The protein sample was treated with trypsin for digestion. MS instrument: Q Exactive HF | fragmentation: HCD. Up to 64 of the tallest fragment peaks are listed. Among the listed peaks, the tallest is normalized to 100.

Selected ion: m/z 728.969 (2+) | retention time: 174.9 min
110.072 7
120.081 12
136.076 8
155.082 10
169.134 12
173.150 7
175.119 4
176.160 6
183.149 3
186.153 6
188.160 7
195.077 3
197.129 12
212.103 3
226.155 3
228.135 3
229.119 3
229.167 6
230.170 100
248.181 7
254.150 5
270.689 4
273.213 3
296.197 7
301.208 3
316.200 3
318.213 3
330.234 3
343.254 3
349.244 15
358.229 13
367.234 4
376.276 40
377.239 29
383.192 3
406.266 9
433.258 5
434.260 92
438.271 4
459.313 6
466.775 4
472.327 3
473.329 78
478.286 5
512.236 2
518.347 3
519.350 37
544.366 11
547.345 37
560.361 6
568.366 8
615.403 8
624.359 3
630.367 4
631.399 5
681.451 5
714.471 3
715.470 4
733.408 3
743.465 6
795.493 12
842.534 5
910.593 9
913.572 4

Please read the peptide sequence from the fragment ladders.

The precursor has m/z 728.969 and charge 2+, which gives a neutral mass of 1455.923 Da.

Starting from water plus a proton (19.018), the y series reads from the C-terminus:
y1 376.276: +357.258 = K(+229.16)
y2 473.329: +97.053 = P
y3 544.366: +71.037 = A
y4 615.403: +71.037 = A
y5 714.471: +99.068 = V
y7 910.593: +196.122 = a gap (could be P + V, in either order)
Going from the last y ion to the whole peptide (MH+): 546.34 = unidentified residues

From a start of one proton (1.007), the b ions read from the N-terminal end:
b1 377.239: +376.232 = F with the terminal +229.16
b2 434.260: +57.021 = G
b3 547.345: +113.085 = L/I
b5 743.465: +196.120 = a gap (could be P + V, in either order)
b6 842.534: +99.069 = V
b7 913.572: +71.038 = A
The whole peptide (MH+ - H2O) lies 525.35 above the last b ion, matching unidentified residues

Result: [+229.1629]-FGL[196.120 Da]VAAPK[+229.1629], incomplete where a mass is shown. L is written for L/I.

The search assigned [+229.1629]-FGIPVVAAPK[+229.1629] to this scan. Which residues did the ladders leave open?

Gap 196.120 -> PV (196.121)
Calculated mass 1455.922 Da; observed 1455.923 Da.

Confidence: 99%
Explained peaks:
- 230.170: cleaved tag
- 434.260: b2
- 473.329: y2
- 376.276: y1
- 547.345: b3
- 519.350: a3
- 377.239: b1
- 349.244: a1
- 169.134: internal PV-CO
- 197.129: internal PV
- 120.081: imm(F)
- 544.366: y3
- 406.266: a2
- 910.593: y7
- 615.403: y4
- 296.197: internal PVV
- 743.465: b5
- 842.534: b6
- 913.572: b7
- 367.234: internal GIPV
- 438.271: internal PVVAA
- 715.470: a5
- 714.471: y5